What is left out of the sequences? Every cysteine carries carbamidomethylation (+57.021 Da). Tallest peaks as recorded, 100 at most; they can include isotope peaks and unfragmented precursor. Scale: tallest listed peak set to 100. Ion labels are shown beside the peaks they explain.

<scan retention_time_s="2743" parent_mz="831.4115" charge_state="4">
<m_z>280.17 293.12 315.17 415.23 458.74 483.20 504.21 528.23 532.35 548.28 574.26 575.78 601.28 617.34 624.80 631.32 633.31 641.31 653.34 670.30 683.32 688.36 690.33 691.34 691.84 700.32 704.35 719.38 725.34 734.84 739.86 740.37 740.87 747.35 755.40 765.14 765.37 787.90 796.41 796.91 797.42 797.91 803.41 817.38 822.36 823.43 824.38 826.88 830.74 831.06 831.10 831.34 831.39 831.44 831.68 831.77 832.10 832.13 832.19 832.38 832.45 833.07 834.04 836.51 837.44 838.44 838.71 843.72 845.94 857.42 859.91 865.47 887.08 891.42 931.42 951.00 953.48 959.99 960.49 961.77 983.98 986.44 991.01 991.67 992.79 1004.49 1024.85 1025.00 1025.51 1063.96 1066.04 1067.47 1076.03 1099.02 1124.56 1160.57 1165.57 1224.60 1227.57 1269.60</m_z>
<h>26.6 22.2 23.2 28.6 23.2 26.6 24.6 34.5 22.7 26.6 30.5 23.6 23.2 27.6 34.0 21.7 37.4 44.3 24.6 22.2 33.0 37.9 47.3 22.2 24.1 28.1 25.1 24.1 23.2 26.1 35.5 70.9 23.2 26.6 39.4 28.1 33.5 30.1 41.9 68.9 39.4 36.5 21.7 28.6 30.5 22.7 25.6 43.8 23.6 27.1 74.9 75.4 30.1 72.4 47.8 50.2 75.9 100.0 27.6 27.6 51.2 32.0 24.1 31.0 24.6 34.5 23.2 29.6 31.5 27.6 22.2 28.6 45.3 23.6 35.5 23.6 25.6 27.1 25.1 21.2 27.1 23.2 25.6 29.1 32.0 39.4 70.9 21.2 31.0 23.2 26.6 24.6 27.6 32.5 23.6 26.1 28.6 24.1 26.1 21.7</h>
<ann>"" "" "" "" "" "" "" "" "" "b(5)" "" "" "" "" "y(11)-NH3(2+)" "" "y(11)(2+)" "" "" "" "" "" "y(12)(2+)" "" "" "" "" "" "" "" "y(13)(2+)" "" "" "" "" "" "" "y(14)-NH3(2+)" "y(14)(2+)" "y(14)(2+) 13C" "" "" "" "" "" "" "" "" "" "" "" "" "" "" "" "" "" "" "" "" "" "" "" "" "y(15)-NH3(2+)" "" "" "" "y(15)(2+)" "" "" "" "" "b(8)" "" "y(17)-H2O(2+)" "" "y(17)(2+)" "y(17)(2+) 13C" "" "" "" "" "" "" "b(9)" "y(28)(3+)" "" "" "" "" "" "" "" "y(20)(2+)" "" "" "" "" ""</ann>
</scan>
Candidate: SYPSIDDLLADDVDLVIVNTPVGTHYEYAK
ID confidence: 0.90
Chemical formula: C150H228N34O51
Calculated monoisotopic mass: 3321.6293 Da
Mass error: -3.7 ppm
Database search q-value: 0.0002
Measured neutral mass: 3321.617 Da

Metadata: The specimen is from Flavobacterium sp. F52. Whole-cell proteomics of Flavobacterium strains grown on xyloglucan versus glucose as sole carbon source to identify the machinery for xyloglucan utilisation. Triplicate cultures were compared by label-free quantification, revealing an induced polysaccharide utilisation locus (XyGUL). Sample conditions: strain: DSM2064 (UW101); material: whole cells; medium: minimal A medium with xyloglucan. Peptides were produced with trypsin as the protease. Acquisition instrument: Orbitrap Fusion.